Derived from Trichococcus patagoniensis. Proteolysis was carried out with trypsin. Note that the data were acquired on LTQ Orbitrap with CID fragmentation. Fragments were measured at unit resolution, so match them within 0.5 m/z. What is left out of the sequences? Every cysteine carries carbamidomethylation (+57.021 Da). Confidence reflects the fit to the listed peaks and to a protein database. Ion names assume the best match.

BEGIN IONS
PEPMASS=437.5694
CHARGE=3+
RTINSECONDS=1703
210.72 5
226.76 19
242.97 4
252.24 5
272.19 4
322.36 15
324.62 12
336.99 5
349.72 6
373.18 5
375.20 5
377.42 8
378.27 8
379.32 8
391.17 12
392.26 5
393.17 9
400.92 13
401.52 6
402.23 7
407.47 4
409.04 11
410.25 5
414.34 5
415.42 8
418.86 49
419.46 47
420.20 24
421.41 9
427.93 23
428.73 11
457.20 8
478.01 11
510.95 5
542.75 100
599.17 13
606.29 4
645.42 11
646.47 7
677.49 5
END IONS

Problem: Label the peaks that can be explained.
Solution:
322.36	y2
349.72	y5^2+
379.32	y3
393.17	y6^2+
542.75	y9^2+

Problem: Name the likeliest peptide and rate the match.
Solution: LIEIGSYRGM[Oxidation]R
Estimated probability: 0.99
Close rivals: -

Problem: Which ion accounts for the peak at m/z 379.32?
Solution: The m/z 379.32 peak is y3, meaning the last 3 residues (GMR), charge 1+.